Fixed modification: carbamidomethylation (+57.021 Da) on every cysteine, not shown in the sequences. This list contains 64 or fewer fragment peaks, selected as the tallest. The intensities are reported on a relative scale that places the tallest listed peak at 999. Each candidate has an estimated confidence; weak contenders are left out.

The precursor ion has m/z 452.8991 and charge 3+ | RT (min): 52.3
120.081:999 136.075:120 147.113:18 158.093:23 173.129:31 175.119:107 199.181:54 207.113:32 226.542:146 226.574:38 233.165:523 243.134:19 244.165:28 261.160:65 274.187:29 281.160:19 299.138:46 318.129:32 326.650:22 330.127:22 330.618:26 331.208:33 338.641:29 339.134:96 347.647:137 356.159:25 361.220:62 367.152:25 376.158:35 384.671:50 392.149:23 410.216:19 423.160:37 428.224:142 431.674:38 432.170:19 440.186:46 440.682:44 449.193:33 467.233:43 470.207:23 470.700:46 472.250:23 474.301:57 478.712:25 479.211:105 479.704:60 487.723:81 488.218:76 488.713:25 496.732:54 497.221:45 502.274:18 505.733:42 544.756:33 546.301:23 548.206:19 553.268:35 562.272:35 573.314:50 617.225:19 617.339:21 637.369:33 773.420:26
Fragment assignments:
y1: 175.119
y2: 274.187
y3: 361.220
y4: 474.301
y5: 637.369
y1-NH3: 158.093
Y immonium: 136.075
Matches:
1) M(+15.99)KDISEYLSVR (90%)
Molecular formula: C58H97N15O20S
Theoretical neutral mass: 1355.6755 Da
Error: -0.0 ppm
Explained intensity: 10%
Backbone bonds with an ion: 5 of 10
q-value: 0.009
Organism: Fervidobacterium changbaicum
Measured neutral mass: 1355.675 Da
Residues the ladder does not order: M1-E6

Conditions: The sample under study is from Fervidobacterium changbaicum. Bead-beating protein extraction, short SDS-PAGE migration, single band excision, cysteine alkylation, trypsin digestion; Exploris 480 data-dependent acquisition, label-free spectral counting. Sample details: strain: CBS-1; genome: CP026721. Proteolysis: trypsin. Spectra from Orbitrap Exploris 480.